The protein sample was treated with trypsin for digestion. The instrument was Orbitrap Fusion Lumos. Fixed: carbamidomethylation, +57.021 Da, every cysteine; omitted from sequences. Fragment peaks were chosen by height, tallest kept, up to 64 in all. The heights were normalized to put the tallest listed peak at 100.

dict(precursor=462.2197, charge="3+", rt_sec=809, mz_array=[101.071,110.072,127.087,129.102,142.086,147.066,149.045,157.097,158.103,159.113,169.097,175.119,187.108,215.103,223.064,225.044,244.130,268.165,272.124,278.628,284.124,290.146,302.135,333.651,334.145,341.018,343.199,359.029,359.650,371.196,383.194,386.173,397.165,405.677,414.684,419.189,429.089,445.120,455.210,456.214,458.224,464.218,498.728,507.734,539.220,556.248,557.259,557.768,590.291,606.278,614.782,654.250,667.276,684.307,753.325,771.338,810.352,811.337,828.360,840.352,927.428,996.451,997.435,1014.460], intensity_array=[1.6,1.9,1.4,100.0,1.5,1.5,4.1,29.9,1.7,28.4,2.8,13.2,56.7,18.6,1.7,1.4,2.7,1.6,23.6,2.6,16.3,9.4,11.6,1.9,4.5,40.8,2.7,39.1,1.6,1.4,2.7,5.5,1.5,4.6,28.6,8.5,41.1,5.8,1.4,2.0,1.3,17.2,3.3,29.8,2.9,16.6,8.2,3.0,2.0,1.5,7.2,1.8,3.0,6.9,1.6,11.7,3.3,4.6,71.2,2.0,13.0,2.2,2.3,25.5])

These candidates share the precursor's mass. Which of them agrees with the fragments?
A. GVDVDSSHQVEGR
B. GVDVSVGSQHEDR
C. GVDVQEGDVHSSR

B = GVDVSVGSQHEDR. Ion matches (b and y): 8 for A, 19 for B and 8 for C.

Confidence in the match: firm
Fragment matches:
101.071 → imm. Q
110.072 → imm. H
129.102 → a2
157.097 → b2
158.103 → b2 M+1
159.113 → int VS-CO
169.097 → int VS-H2O
175.119 → y1
187.108 → int VS
215.103 → int VD
244.130 → a3
272.124 → b3
278.628 → y4 2+
284.124 → int DVS-H2O
290.146 → y2
302.135 → int DVS
333.651 → y5-H2O 2+
334.145 → y5-NH3 2+
343.199 → a4
371.196 → b4
386.173 → y6 2+
405.677 → y7-H2O 2+
414.684 → y7 2+
419.189 → y3
455.210 → y8-H2O 2+
456.214 → p-H2O 3+
458.224 → b5
464.218 → y8 2+
498.728 → y9-H2O 2+
507.734 → y9 2+
539.220 → y4-NH3
556.248 → y4
614.782 → y11 2+
667.276 → y5-NH3
684.307 → y5
753.325 → y6-H2O
771.338 → y6
810.352 → y7-H2O
811.337 → y7-NH3
828.360 → y7
927.428 → y8
996.451 → y9-H2O
997.435 → y9-NH3
1014.460 → y9